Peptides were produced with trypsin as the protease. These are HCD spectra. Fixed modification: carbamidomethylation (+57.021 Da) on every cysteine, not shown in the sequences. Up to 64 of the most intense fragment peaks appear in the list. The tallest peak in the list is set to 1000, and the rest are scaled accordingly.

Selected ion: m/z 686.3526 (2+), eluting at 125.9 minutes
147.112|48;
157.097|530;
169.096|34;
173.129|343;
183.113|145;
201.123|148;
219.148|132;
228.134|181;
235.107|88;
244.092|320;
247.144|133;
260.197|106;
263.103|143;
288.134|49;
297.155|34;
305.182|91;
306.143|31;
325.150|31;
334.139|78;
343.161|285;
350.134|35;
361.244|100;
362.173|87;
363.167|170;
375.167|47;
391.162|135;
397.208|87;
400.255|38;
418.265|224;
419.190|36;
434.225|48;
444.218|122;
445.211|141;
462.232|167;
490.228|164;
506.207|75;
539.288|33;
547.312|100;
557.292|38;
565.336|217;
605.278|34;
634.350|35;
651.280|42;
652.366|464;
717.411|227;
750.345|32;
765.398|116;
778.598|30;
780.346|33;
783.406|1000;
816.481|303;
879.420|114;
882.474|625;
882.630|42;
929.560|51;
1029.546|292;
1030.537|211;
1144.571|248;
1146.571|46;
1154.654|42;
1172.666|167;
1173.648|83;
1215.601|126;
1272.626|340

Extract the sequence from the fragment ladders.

Neutral mass 1370.691 Da (precursor m/z 686.3526, 2+).

Start at 19.018 (water plus a proton) and follow the y series from the C-terminus:
y1 147.112: +128.094 = K
y2 260.197: +113.085 = L/I
y3 361.244: +101.047 = T
y4 418.265: +57.021 = G
y5 565.336: +147.071 = F
y6 652.366: +87.030 = S
y7 783.406: +131.040 = M
y8 882.474: +99.068 = V
y9 1029.546: +147.072 = F
y10 1144.571: +115.025 = D
y11 1215.601: +71.030 = A
y12 1272.626: +57.025 = G
From the last y ion to the intact peptide (MH+): 99.07 = V

b ladder, read from the N-terminal end, beginning with a proton (1.007):
b? 157.097: +156.090 = a mass that would fit R, or G + V
b? 228.134: +71.037 = A
b? 343.161: +115.027 = D
b? 490.228: +147.067 = F

The matching peptide is VGADFVMSFGTIK; 1370.690 Da is its calculated mass. Note that the steps do not separate L from I.

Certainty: 99%
Marked peaks:
  147.112 y1
  157.097 b2
  219.148 internal-FV-28
  228.134 b3
  235.107 internal-SF
  244.092 internal-GAD
  247.144 internal-FV
  260.197 y2
  263.103 internal-DF
  288.134 internal-FGT-18
  306.143 internal-FGT
  325.150 b4-18
  334.139 internal-ADF
  343.161 b4
  361.244 y3
  362.173 internal-DFV
  391.162 internal-GADF
  400.255 y4-18
  418.265 y4
  462.232 a5
  490.228 b5
  565.336 y5
  634.350 y6-18
  652.366 y6
  765.398 y7-18
  783.406 y7
  882.474 y8
  1029.546 y9
  1144.571 y10
  1215.601 y11
  1272.626 y12